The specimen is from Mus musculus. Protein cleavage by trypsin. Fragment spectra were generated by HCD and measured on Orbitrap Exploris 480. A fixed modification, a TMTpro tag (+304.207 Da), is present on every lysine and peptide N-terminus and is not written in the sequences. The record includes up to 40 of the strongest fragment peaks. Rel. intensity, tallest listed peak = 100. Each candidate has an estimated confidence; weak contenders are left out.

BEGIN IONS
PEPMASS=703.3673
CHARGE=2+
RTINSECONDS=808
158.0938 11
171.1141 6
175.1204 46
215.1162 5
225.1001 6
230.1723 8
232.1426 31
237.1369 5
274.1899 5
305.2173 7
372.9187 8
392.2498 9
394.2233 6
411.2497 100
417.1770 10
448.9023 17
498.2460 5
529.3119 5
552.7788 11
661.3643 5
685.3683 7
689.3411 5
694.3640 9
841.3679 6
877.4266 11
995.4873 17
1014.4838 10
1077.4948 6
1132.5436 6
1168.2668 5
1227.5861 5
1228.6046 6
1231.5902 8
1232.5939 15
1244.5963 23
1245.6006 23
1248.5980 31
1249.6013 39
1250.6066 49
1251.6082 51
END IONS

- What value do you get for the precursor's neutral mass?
  Applying (m/z − 1.00728) × 2 yields 1404.720 Da.

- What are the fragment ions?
  * 175.1204 = y1 +R
* 274.1899 = y2 +V
* 411.2497 = y3 +H
* 689.3411 = y5 +YD
* 877.4266 = y7 +ST
* 1014.4838 = y8 +H
* 392.2498 = b1 +S
* 529.3119 = b2 +H
* 995.4873 = b6
* 498.2460 = b6^2
* 1132.5436 = b7 +H
* 158.0938 = y1-17
* 394.2233 = y3-17
* 694.3640 = p-18^2
* 305.2173 = tag ion

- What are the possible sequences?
  SHSTYDHVR
Chance of being right: 0.99

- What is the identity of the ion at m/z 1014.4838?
  m/z 1014.4838 is labelled y8, which refers to the last 8 residues (HSTYDHVR), charge 1+.